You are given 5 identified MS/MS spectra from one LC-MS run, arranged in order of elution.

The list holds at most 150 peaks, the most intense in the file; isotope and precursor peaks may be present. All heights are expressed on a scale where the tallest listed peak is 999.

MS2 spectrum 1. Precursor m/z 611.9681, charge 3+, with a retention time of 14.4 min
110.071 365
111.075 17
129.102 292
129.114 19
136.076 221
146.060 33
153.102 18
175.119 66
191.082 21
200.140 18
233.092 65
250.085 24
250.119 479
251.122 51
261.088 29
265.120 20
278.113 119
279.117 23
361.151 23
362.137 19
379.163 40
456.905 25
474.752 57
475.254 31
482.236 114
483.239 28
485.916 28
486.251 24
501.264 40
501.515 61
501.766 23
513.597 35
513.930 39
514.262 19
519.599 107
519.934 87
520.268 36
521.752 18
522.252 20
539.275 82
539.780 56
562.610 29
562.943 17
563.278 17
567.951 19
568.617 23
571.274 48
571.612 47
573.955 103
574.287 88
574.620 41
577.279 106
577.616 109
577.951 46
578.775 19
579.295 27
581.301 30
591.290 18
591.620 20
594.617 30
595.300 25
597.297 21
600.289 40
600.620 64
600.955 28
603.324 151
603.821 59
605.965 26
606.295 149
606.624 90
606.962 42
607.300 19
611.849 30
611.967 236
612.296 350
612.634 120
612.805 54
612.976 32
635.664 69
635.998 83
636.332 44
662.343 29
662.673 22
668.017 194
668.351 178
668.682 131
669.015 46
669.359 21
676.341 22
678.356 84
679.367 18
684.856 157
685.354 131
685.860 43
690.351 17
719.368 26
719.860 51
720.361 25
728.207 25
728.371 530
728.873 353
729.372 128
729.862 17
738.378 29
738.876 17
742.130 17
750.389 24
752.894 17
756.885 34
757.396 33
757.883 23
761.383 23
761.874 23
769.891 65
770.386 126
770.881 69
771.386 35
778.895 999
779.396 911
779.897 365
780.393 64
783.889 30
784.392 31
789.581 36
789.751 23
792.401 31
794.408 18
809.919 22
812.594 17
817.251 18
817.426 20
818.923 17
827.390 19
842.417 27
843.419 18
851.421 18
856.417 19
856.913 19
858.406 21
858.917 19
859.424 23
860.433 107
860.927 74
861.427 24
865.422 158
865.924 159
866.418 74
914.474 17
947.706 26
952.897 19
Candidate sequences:
- NYTSYKERNPVGSYR (very high)
Molecular formula: C80H120N24O26
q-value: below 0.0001
Observed mass: 1832.882 Da
Fragment matches: 175.119 = y1+; 482.236 = y4+; 581.301 = y5+; 678.356 = y6+; 792.401 = y7+; 474.752 = y8++; 539.275 = y9++; 603.324 = y10++; 684.856 = y11++; 728.371 = y12++; 485.916 = y12+++; 778.895 = y13++; 519.599 = y13+++; 860.433 = y14++; 573.955 = y14+++; 278.113 = b2+; 379.163 = b3+; 521.752 = b8++; 578.775 = b9++; 676.341 = y11-NH3++; 719.368 = y12-H2O++; 719.860 = y12-NH3++; 769.891 = y13-H2O++; 770.386 = y13-NH3++; 851.421 = y14-H2O++; 261.088 = b2-NH3+; 361.151 = b3-H2O+; 362.137 = b3-NH3+; 250.119 = a2+; 605.965 = prec-H2O+++; 606.295 = prec-NH3+++; 611.967 = prec+++; 265.120 = YT internal; 129.114 = immonium R; 136.076 = immonium Y; 251.122 = a2+ isotope; 279.117 = b2+ isotope; 475.254 = y8++ isotope; 483.239 = y4+ isotope; 486.251 = y12+++ isotope; 519.934 = y13+++ isotope; 520.268 = y13+++ 2nd isotope; 522.252 = b8++ isotope; 539.780 = y9++ isotope; 574.287 = y14+++ isotope; 574.620 = y14+++ 2nd isotope; 603.821 = y10++ isotope; 612.296 = prec+++ isotope; 612.634 = prec+++ 2nd isotope; 685.354 = y11++ isotope; 685.860 = y11++ 2nd isotope; 720.361 = y12-NH3++ isotope; 728.873 = y12++ isotope; 729.372 = y12++ 2nd isotope; 770.881 = y13-NH3++ isotope; 771.386 = y13-NH3++ 2nd isotope; 779.396 = y13++ isotope; 779.897 = y13++ 2nd isotope; 780.393 = y13++ 3rd isotope; 860.927 = y14++ isotope; 861.427 = y14++ 2nd isotope

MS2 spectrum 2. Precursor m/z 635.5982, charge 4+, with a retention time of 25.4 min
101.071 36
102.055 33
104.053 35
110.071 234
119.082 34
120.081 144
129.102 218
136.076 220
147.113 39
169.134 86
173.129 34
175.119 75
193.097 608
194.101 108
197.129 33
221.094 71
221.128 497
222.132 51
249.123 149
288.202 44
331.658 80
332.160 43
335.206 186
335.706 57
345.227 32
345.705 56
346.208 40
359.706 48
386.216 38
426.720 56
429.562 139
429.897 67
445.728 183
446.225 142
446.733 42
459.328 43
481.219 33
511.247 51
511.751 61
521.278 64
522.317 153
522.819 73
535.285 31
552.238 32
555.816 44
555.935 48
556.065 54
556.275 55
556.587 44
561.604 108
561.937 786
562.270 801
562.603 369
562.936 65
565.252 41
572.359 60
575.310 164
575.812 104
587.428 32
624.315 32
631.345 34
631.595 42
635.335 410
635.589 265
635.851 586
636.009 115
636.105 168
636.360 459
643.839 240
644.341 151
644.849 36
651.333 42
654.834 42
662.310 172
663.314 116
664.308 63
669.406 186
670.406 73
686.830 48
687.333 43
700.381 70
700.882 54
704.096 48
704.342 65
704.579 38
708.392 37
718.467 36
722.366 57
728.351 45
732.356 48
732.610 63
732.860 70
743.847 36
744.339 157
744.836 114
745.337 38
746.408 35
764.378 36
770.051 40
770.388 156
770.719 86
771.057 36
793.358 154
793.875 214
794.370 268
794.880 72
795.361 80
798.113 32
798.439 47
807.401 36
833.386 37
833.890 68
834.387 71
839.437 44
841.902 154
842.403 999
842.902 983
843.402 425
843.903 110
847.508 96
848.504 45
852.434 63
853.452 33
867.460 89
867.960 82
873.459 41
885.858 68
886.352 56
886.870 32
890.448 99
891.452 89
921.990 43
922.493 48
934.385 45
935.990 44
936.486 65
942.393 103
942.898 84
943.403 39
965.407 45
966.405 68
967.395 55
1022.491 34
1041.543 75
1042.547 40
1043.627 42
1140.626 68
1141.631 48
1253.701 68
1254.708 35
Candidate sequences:
- FGDIRLGGGPAVIHGTANHPNLVAR (high)
Molecular formula: C112H179N37O31
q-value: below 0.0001
Observed mass: 2538.364 Da
Fragment matches: 175.119 = y1+; 345.227 = y3+; 669.406 = y6+; 335.206 = y6++; 575.310 = y11++; 643.839 = y12++; 429.562 = y12+++; 700.381 = y13++; 555.816 = y22++++; 873.459 = b9+; 1041.543 = b11+; 521.278 = b11++; 1140.626 = b12+; 1253.701 = b13+; 867.460 = b18++; 935.990 = b19++; 631.345 = prec-NH3++++; 110.071 = immonium H; 120.081 = immonium F; 335.706 = y6++ isotope; 429.897 = y12+++ isotope; 556.065 = y22++++ isotope; 575.812 = y11++ isotope; 631.595 = prec-NH3++++ isotope; 644.341 = y12++ isotope; 670.406 = y6+ isotope; 700.882 = y13++ isotope; 867.960 = b18++ isotope; 936.486 = b19++ isotope; 1042.547 = b11+ isotope; 1141.631 = b12+ isotope; 1254.708 = b13+ isotope
Likely co-fragmented peptide: TFICSEKEEDAGPTNHWADPVEMKAKLK (5+), giving 147.113 = y1+; 249.123 = b2+; 459.328 = y4+; 587.428 = y5+; 718.467 = y6+; 847.508 = y7+; 1043.627 = y9+

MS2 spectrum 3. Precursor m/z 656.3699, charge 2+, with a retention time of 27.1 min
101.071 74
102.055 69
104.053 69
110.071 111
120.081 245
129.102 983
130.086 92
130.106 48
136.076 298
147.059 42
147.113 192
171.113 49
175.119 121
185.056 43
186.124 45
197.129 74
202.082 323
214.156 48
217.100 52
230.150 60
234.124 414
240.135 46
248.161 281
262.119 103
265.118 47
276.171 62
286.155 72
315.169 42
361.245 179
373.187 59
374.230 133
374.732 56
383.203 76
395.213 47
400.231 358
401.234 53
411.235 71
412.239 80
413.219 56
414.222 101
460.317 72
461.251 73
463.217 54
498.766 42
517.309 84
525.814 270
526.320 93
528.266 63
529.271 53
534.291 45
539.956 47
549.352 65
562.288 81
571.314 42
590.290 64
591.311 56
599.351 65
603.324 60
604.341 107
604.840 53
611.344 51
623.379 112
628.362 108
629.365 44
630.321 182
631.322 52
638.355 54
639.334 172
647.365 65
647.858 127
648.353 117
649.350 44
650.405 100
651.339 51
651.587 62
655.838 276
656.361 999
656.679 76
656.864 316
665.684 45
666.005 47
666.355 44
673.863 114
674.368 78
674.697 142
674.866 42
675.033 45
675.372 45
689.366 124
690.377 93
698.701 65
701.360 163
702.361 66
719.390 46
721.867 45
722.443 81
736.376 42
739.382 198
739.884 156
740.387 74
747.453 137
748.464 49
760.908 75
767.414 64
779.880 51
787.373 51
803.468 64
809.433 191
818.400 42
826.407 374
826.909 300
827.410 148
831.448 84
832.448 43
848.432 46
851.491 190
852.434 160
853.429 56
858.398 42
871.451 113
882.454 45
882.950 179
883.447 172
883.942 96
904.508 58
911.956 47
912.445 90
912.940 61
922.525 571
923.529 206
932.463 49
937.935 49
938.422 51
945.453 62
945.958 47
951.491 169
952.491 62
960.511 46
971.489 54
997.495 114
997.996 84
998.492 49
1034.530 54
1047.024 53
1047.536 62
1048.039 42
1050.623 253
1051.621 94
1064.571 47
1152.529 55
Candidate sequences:
- NFKAEVYVLTK (very high)
Molecular formula: C62H98N14O17
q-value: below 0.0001
Observed mass: 1310.725 Da
Fragment matches: 147.113 = y1+; 248.161 = y2+; 361.245 = y3+; 460.317 = y4+; 623.379 = y5+; 722.443 = y6+; 851.491 = y7+; 922.525 = y8+; 1050.623 = y9+; 525.814 = y9++; 599.351 = y10++; 262.119 = b2+; 461.251 = b4+; 590.290 = b5+; 689.366 = b6+; 852.434 = b7+; 951.491 = b8+; 1064.571 = b9+; 129.102 = y1-H2O+; 130.086 = y1-NH3+; 230.150 = y2-H2O+; 904.508 = y8-H2O+; 517.309 = y9-NH3++; 373.187 = b3-NH3+; 234.124 = a2+; 647.365 = prec-H2O++; 647.858 = prec-NH3++; 463.217 = AEVY internal; 102.055 = immonium E; 120.081 = immonium F; 136.076 = immonium Y; 130.106 = y1-H2O+ isotope; 526.320 = y9++ isotope; 923.529 = y8+ isotope; 952.491 = b8+ isotope; 1051.621 = y9+ isotope

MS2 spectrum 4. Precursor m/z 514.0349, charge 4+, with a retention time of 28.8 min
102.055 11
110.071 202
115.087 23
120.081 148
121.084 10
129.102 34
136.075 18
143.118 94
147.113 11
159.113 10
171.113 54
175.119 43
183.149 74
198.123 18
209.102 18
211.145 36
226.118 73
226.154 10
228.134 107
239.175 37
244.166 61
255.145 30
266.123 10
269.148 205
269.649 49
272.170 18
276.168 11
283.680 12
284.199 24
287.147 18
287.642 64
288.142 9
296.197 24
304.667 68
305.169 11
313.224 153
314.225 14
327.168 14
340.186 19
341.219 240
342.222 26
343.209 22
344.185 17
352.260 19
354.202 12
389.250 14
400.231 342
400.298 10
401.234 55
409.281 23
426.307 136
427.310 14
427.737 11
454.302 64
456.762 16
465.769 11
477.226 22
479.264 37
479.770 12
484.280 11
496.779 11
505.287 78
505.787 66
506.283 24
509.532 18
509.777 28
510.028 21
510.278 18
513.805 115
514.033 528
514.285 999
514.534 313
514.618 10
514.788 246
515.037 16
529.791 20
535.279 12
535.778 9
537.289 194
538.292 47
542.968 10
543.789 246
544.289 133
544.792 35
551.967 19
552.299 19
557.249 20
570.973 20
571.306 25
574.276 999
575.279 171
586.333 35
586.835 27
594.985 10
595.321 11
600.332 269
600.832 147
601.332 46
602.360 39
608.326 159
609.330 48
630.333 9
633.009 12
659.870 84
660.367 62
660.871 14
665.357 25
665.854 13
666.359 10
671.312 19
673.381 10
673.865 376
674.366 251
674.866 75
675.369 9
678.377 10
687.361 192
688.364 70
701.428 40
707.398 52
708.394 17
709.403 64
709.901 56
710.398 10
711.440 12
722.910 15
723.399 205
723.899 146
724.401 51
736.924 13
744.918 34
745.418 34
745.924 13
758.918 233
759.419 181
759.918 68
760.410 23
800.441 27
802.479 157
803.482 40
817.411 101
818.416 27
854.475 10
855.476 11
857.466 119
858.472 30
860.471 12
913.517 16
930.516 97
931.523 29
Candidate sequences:
- RGPVREVYEIFVAHGAPR (very high)
Molecular formula: C93H145N29O24
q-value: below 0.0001
Observed mass: 2052.110 Da
Fragment matches: 175.119 = y1+; 272.170 = y2+; 343.209 = y3+; 400.231 = y4+; 537.289 = y5+; 269.148 = y5++; 608.326 = y6+; 304.667 = y6++; 707.398 = y7+; 354.202 = y7++; 427.737 = y8++; 484.280 = y9++; 630.333 = y11++; 633.009 = y17+++; 283.680 = b5++; 479.264 = b8++; 543.789 = b9++; 600.332 = b10++; 673.865 = b11++; 723.399 = b12++; 758.918 = b13++; 551.967 = b14+++; 570.973 = b15+++; 255.145 = y2-NH3+; 535.279 = b9-NH3++; 665.357 = b11-NH3++; 509.532 = prec-H2O++++; 509.777 = prec-NH3++++; 514.033 = prec++++; 143.118 = VA-CO internal; 171.113 = VA internal; 209.102 = AH internal; 226.118 = GAP internal; 266.123 = AHG internal; 102.055 = immonium E; 110.071 = immonium H; 120.081 = immonium F; 136.075 = immonium Y; 121.084 = immonium F isotope; 269.649 = y5++ isotope; 305.169 = y6++ isotope; 401.234 = y4+ isotope; 479.770 = b8++ isotope; 510.028 = prec-NH3++++ isotope; 510.278 = prec-NH3++++ 2nd isotope; 514.285 = prec++++ isotope; 514.534 = prec++++ 2nd isotope; 514.788 = prec++++ 3rd isotope; 535.778 = b9-NH3++ isotope; 538.292 = y5+ isotope; 544.289 = b9++ isotope; 544.792 = b9++ 2nd isotope; 552.299 = b14+++ isotope; 571.306 = b15+++ isotope; 600.832 = b10++ isotope; 601.332 = b10++ 2nd isotope; 609.330 = y6+ isotope; 665.854 = b11-NH3++ isotope; 666.359 = b11-NH3++ 2nd isotope; 674.366 = b11++ isotope; 674.866 = b11++ 2nd isotope; 675.369 = b11++ 3rd isotope; 723.899 = b12++ isotope; 724.401 = b12++ 2nd isotope; 759.419 = b13++ isotope; 759.918 = b13++ 2nd isotope

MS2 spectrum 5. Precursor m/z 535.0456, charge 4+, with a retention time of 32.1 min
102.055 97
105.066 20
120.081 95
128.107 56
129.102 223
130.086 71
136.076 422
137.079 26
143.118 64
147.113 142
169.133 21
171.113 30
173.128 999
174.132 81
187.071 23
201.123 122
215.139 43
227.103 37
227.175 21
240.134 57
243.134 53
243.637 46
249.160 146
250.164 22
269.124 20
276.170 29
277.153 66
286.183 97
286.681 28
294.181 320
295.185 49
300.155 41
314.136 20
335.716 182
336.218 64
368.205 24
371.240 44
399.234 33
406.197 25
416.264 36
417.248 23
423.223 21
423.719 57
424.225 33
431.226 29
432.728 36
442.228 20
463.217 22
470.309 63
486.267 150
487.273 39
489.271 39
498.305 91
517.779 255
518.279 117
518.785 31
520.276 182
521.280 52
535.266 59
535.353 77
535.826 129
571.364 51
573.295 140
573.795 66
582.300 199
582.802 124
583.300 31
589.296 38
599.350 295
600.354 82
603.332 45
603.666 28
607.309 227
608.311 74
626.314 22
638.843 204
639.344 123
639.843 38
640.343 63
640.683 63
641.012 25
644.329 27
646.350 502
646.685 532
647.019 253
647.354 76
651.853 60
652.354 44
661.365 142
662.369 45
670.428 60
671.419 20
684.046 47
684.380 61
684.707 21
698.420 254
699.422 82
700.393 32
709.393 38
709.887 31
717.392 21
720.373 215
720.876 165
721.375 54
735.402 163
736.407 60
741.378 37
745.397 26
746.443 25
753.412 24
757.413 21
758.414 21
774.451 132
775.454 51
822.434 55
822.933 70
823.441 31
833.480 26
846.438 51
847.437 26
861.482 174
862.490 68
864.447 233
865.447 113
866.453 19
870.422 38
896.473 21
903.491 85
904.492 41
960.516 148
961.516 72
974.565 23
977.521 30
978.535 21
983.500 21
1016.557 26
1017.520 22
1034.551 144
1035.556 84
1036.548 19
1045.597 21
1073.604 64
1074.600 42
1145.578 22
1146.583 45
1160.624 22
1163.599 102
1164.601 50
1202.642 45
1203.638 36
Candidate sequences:
- SIERLVYLEGIEKSPEFK (very high)
Molecular formula: C98H157N23O30
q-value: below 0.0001
Observed mass: 2136.153 Da
Fragment matches: 147.113 = y1+; 294.181 = y2+; 423.223 = y3+; 520.276 = y4+; 607.309 = y5+; 735.402 = y6+; 368.205 = y6++; 864.447 = y7+; 432.728 = y7++; 977.521 = y8+; 489.271 = y8++; 1034.551 = y9+; 517.779 = y9++; 1163.599 = y10+; 582.300 = y10++; 638.843 = y11++; 720.373 = y12++; 603.332 = y15+++; 646.350 = y16+++; 684.046 = y17+++; 201.123 = b2+; 486.267 = b4+; 599.350 = b5+; 698.420 = b6+; 861.482 = b7+; 974.565 = b8+; 1160.624 = b10+; 129.102 = y1-H2O+; 130.086 = y1-NH3+; 276.170 = y2-H2O+; 277.153 = y2-NH3+; 406.197 = y3-NH3+; 589.296 = y5-H2O+; 717.392 = y6-H2O+; 846.438 = y7-H2O+; 423.719 = y7-H2O++; 1017.520 = y9-NH3+; 1145.578 = y10-H2O+; 573.295 = y10-H2O++; 757.413 = b13-NH3++; 173.128 = a2+; 670.428 = a6+; 143.118 = GI-CO internal; 171.113 = GI internal; 187.071 = EG internal; 215.139 = IE-CO internal; 227.103 = PE internal; 243.134 = IE internal; 300.155 = LEG internal; 314.136 = SPE internal; 399.234 = IER internal; 442.228 = EKSP internal; 463.217 = YLEG internal; 498.305 = ERLV internal; 102.055 = immonium E; 120.081 = immonium F; 136.076 = immonium Y; 137.079 = immonium Y isotope; 174.132 = a2+ isotope; 295.185 = y2+ isotope; 424.225 = y7-H2O++ isotope; 487.273 = b4+ isotope; 518.279 = y9++ isotope; 518.785 = y9++ 2nd isotope; 521.280 = y4+ isotope; 573.795 = y10-H2O++ isotope; 582.802 = y10++ isotope; 583.300 = y10++ 2nd isotope; 600.354 = b5+ isotope; 603.666 = y15+++ isotope; 608.311 = y5+ isotope; 639.344 = y11++ isotope; 639.843 = y11++ 2nd isotope; 646.685 = y16+++ isotope; 647.019 = y16+++ 2nd isotope; 647.354 = y16+++ 3rd isotope; 684.380 = y17+++ isotope; 699.422 = b6+ isotope; 720.876 = y12++ isotope; 721.375 = y12++ 2nd isotope; 736.407 = y6+ isotope; 847.437 = y7-H2O+ isotope; 862.490 = b7+ isotope; 865.447 = y7+ isotope; 866.453 = y7+ 2nd isotope; 1035.556 = y9+ isotope; 1164.601 = y10+ isotope

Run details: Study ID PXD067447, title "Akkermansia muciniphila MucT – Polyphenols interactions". The sample was taken from Akkermansia muciniphila ATCC BAA-835. Experimental condition: strain: MucT (ATCC BAA-835); material: cells; medium: basal medium; treatment: vehicle control; time: 21 h. Proteolytic enzyme: trypsin. Recorded with HCD fragmentation (instrument: Orbitrap Exploris 480).